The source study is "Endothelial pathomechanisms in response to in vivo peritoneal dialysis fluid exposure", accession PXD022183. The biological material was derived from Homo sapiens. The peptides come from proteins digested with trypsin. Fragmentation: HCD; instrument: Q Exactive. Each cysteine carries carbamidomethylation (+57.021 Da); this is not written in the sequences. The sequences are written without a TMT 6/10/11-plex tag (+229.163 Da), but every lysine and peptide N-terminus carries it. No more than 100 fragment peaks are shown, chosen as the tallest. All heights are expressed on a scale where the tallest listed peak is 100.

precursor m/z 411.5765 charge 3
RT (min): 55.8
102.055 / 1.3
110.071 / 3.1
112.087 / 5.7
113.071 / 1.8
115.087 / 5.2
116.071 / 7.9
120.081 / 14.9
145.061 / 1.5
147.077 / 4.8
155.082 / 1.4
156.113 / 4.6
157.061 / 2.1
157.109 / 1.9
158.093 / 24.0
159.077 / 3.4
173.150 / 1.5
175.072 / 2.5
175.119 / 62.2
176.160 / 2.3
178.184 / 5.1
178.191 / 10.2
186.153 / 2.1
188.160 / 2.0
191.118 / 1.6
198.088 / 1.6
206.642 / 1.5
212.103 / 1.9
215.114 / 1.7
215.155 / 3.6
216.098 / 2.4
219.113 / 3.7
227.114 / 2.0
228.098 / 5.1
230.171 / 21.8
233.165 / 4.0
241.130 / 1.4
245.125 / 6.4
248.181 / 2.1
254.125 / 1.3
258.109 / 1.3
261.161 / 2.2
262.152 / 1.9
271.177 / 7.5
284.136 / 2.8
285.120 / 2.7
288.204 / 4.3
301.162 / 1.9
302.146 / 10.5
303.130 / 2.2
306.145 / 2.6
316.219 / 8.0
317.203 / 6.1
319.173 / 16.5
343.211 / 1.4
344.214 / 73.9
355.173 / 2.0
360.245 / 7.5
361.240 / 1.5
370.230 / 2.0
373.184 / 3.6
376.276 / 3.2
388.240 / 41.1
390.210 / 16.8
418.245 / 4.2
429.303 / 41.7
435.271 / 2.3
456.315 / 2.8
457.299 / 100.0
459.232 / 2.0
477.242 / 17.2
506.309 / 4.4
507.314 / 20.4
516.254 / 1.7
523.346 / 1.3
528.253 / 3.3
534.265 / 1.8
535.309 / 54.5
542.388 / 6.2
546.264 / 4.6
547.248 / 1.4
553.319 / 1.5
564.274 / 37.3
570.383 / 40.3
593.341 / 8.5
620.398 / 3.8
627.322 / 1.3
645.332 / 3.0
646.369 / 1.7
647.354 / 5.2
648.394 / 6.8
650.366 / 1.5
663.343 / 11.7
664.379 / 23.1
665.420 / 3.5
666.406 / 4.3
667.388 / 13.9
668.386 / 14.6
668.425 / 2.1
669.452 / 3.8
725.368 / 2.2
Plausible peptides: {"NILVSSAGSR": "high, 99%"}
Mods: only the fixed ones; Elemental formula: C49[13C]4H94N15[15N]O17; Calculated monoisotopic mass: 1231.7087 Da; Mass error: -0.9 ppm; Bond coverage: 9 of 9; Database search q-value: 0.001; Species: Homo sapiens
Fragment matches: 175.12 is y1 | 262.15 is y2 | 319.17 is y3 | 390.21 is y4 | 477.24 is y5 | 564.27 is y6 | 663.34 is y7 | 344.21 is b1 | 457.30 is b2 | 570.38 is b3 | 669.45 is b4 | 157.11 is y1-H2O | 158.09 is y1-NH3 | 245.13 is y2-NH3 | 301.16 is y3-H2O | 302.15 is y3-NH3 | 373.18 is y4-NH3 | 459.23 is y5-H2O | 546.26 is y6-H2O | 547.25 is y6-NH3 | 645.33 is y7-H2O | 316.22 is a1 | 429.30 is a2 | 542.39 is a3 | 145.06 is int GS | 147.08 is int SS-CO | 157.06 is int SS-H2O | 159.08 is int SA | 175.07 is int SS | 198.09 is int SAG-H2O | 216.10 is int SAG | 303.13 is int SSAG | 112.09 is R-NH3 immonium | 230.17 is whole tag